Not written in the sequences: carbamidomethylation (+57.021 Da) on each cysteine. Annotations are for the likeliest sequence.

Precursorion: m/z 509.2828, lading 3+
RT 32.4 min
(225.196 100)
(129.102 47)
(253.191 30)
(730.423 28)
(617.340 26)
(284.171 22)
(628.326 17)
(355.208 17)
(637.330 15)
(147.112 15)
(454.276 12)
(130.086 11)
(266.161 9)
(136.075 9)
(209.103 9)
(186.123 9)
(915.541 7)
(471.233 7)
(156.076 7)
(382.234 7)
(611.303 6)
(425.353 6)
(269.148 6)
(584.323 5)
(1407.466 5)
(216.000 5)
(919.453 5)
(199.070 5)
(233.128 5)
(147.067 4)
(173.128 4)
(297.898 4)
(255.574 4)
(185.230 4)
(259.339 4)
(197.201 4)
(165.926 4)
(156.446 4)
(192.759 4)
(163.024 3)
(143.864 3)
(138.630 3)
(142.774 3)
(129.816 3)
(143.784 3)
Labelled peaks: y1 +K at 147.112, y2 +H at 284.171, y3 +A at 355.208, y4 +V at 454.276, y5 +Y at 617.340, y6 +L at 730.423, y8 +GK at 915.541, y11(2+) +END at 637.330, b2 +(+26)-II at 253.191, b3 +E at 382.234, b5 +ND at 611.303, y1-18 at 129.102, y1-17 at 130.086, y2-18 at 266.161, y11-18(2+) at 628.326, a2 at 225.196, GK internal at 186.123, AH internal at 209.103, YVAH internal at 471.233, imm(Y) at 136.075
Potential peptides:
#1 (+26)-IIENDGKLYVAHK, high
Precursor error: -2.3 ppm
Explained intensity: 79%
Protein match: Hypothetical lipoprotein (Fjoh_0092, A5FNU6)
Location: 171-183
Taxon: Flavobacterium johnsoniae
Measured neutral mass: 1524.827 Da
Residues the ladder does not order: I1-I2, N4-D5, G6-K7

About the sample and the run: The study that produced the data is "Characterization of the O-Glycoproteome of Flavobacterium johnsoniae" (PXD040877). Sample organism: Flavobacterium johnsoniae UW101. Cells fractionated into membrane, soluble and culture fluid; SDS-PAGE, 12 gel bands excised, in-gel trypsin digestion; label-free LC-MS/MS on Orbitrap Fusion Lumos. Sample details: strain: UW101; extract: SDS-PAGE gel bands, trypsin digest. The peptides come from proteins digested with trypsin. These spectra were measured on Orbitrap Fusion Lumos.